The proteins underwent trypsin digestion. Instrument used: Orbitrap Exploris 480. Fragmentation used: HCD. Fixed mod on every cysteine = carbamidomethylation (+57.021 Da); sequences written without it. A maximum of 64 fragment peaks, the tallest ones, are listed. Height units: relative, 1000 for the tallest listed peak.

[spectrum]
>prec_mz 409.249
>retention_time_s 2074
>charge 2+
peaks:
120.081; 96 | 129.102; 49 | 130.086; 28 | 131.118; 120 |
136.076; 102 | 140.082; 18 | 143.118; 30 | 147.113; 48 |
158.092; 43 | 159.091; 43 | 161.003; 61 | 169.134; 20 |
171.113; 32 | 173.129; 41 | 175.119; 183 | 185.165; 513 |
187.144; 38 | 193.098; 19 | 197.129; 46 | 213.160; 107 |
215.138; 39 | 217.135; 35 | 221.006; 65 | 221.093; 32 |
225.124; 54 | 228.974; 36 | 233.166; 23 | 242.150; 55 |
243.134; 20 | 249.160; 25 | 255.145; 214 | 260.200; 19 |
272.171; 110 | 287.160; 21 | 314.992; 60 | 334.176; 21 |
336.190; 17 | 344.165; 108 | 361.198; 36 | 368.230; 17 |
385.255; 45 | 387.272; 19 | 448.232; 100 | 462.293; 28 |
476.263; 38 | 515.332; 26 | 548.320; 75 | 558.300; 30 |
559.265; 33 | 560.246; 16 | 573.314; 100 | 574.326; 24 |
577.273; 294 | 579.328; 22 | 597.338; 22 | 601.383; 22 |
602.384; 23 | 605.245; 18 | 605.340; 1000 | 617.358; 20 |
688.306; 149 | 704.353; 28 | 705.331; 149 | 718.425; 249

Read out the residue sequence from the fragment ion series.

Charge 2+ and m/z 409.249 put the neutral mass of the precursor at 816.483 Da.

y ladder, starting at 19.018 for water plus a proton, read from the C-terminus:
y1 175.119: +156.101 = R
y2 272.171: +97.052 = P
y3 385.255: +113.084 = L/I
y4 548.320: +163.065 = Y
y5 605.340: +57.020 = G
y6 718.425: +113.085 = L/I
Remainder from the last y ion to MH+: 99.07 = V

The match is the peptide VLGYIPR. Its calculated mass is 816.486 Da. Caveat: nothing in these steps tells L from I.

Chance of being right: 99%
Labelled peaks:
175.119 y1 +R
272.171 y2 +P
385.255 y3 +I
548.320 y4 +Y
605.340 y5 +G
718.425 y6 +L
213.160 b2 +VL
158.092 y1-17
255.145 y2-17
368.230 y3-17
185.165 a2
143.118 LG-28 internal
171.113 LG internal
193.098 GY-28 internal
221.093 GY internal
334.176 LGY internal
136.076 immonium Y